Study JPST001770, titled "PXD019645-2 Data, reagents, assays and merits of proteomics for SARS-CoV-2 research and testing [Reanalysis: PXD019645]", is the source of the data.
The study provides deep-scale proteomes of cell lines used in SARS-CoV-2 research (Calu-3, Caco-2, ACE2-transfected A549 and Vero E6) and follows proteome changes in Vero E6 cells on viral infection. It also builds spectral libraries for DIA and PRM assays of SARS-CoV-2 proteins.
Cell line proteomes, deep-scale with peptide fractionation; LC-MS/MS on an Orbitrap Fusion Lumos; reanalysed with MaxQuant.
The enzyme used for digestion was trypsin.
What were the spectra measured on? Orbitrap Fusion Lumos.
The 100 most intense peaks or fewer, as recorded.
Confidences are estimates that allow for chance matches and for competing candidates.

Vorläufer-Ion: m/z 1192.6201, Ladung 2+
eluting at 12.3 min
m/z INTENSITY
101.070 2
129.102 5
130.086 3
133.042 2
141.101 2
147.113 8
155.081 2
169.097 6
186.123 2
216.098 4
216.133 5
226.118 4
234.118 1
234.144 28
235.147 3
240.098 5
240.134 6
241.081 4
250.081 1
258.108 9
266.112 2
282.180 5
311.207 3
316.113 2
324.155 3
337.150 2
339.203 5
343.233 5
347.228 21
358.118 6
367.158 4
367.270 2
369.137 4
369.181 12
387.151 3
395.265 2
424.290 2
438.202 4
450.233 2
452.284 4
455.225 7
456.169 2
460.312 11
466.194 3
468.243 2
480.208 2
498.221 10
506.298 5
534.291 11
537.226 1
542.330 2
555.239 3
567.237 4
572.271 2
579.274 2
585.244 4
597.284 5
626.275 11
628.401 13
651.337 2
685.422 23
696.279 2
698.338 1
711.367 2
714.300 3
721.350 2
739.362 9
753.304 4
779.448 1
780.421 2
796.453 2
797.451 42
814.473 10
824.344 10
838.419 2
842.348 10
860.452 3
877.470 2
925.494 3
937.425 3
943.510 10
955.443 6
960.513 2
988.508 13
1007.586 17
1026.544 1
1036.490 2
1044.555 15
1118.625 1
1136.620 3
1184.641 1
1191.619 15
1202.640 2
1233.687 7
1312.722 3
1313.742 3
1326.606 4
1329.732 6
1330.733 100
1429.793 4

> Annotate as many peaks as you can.
101.070 immonium Q, 129.102 y1-H2O, 130.086 y1-NH3, 141.101 int PA-CO, 147.113 y1, 155.081 int PG, 169.097 int PA, 226.118 int QP, 240.098 int EGA-H2O, 240.134 int PAA, 258.108 int EGA, 316.113 int EEG, 324.155 int PPE, 343.233 y3, 367.158 b4-H2O, 387.151 int AEEG, 438.202 b5-H2O, 455.225 int PGTAQ, 498.221 int PAAEE, 534.291 int PPEPI, 542.330 y5, 555.239 int PAAEEG, 567.237 b6-H2O, 585.244 b6, 696.279 b7-H2O, 714.300 b7, 753.304 b8-H2O, 779.448 y8-H2O, 780.421 y8-NH3, 797.451 y8, 824.344 b9-H2O, 842.348 b9, 937.425 b10-H2O, 955.443 b10, 1007.586 y10, 1036.490 b11-H2O, 1118.625 y11-H2O, 1136.620 y11, 1233.687 y12, 1312.722 y13-H2O, 1330.733 y13, 1429.793 y14

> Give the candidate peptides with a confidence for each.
{"SEPAAEEGALVPPEPIPGTAQPVK": 0.99}

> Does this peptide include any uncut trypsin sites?
Missed sites: 0.

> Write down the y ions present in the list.
y1, y3, y5, y8, y10, y11, y12, y13 and y14.

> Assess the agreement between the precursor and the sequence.
The error is -0.6 ppm relative to the theoretical m/z of 1192.6208.